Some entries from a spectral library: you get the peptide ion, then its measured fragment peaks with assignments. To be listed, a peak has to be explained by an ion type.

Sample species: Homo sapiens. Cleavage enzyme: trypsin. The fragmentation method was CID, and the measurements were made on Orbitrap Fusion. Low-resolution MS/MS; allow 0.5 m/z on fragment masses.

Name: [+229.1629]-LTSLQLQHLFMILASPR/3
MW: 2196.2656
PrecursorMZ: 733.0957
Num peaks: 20
359.2 9 y(3)
430.2 11 y(4)
543.1 20 y(5)
575.9 83 b(8)(2+)
592.9 24 y(10)(2+)
632.4 79 b(9)(2+)
639.3 7 y(6)-NH3
656.3 23 y(6)
705.9 57 b(10)(2+)
771.4 33 b(11)(2+)
787.5 33 y(7)
788.5 7 y(7) M+1
828.2 29 b(12)(2+)
867.5 25 b(6)-H2O
868.3 7 b(6)-H2O M+1
884.5 22 b(13)(2+)
934.7 100 y(8)
1013.6 41 b(7)
1014.7 15 b(7) M+1
1047.8 40 y(9)
Match probability: 99%

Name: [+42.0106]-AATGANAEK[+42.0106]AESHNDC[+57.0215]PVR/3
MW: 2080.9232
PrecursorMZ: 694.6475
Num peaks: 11
286.1 5 b(3)
343.2 4 b(4)
531.2 7 y(4)
633.5 63 y(17)(3+)
657.2 89 y(18)(3+)
662.2 15 b(13)(2+)
742.6 16 y(12)(2+)
835.3 48 y(14)(2+)
870.8 42 y(15)(2+)
899.3 100 y(16)(2+)
949.9 22 y(17)(2+)
Match probability: 99%

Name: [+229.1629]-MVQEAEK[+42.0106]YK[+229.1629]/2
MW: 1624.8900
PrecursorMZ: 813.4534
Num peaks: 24
333.2 21 a(1)
361.2 66 b(1)
376.3 60 y(1)
432.2 16 a(2)
460.2 64 b(2)
539.3 67 y(2)
560.2 49 a(3)
588.3 54 b(3)
689.4 19 a(4)
709.5 94 y(3)
717.4 83 b(4)
788.5 64 b(5)
789.6 20 b(5) M+1
804.4 78 prec-H2O(2+)
838.4 32 y(4)
909.6 100 y(5)
917.5 100 b(6)
1038.6 61 y(6)
1039.7 33 y(6) M+1
1087.7 74 b(7)
1149.7 31 y(7)-NH3
1166.6 55 y(7)
1167.5 17 y(7) M+1
1250.7 35 b(8)
Match probability: 99%

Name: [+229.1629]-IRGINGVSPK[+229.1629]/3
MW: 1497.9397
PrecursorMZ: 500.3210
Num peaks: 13
237.2 20 y(2)(2+)
280.7 15 y(3)(2+)
392.4 25 b(5)(2+)
420.8 18 b(6)(2+)
470.2 46 b(7)(2+)
473.2 83 y(2)
474.3 20 y(2) M+1
482.2 25 b(2)-NH3
491.9 100 y(8)-H2O(2+)
513.9 32 b(8)(2+)
560.3 39 y(3)
561.3 13 y(3) M+1
939.6 6 b(7)
Match probability: 90%

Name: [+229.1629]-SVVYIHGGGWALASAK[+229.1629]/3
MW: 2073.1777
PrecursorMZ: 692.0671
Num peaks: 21
358.3 5 y(1)-H2O
376.3 13 y(1)
447.2 12 y(2)
534.3 37 y(3)
550.4 16 b(9)(2+)
605.5 42 y(4)
643.5 46 b(10)(2+)
679.0 100 b(11)(2+)
718.4 21 y(5)
719.5 6 y(5) M+1
735.6 65 b(12)(2+)
771.0 45 b(13)(2+)
789.6 24 y(6)
791.5 20 b(5)
805.6 12 b(14)-H2O(2+)
814.7 16 b(14)(2+)
841.1 14 b(15)-H2O(2+)
850.1 10 b(15)(2+)
928.5 6 b(6)
975.6 3 y(7)
1146.7 6 y(10)
Match probability: 99%